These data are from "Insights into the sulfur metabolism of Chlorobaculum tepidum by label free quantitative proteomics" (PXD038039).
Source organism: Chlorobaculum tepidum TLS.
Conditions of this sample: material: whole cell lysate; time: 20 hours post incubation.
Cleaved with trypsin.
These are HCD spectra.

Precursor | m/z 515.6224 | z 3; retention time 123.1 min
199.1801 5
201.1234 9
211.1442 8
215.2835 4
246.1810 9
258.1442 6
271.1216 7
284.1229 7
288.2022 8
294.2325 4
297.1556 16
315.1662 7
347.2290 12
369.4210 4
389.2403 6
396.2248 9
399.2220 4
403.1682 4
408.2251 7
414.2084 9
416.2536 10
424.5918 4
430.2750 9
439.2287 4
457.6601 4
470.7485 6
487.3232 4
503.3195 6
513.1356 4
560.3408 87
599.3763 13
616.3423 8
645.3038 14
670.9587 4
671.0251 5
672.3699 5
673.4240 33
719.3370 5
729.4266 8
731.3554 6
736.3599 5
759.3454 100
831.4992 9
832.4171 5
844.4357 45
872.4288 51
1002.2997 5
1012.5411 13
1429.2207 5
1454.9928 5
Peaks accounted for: 246.1810: y2, 258.1442: internal GVT, 271.1216: b2-17, 347.2290: y3, 503.3195: y5, 560.3408: y6, 645.3038: b5, 673.4240: y7, 731.3554: a6, 759.3454: b6, 844.4357: a7, 872.4288: b7
Top hit: MRLDENLIGGVTVK
Estimated confidence: almost certain
Also possible: nothing close
Formula: C66H117N19O21S
Matched intensity: 60%
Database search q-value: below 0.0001
Species: Chlorobaculum tepidum
Neutral mass: 1543.845 Da
Probably co-isolated: ISNM(+15.99)KELLPILEK (3+), giving 201.1234: b2, 315.1662: b3, 389.2403: y3, 599.3763: y5, 719.3370: b6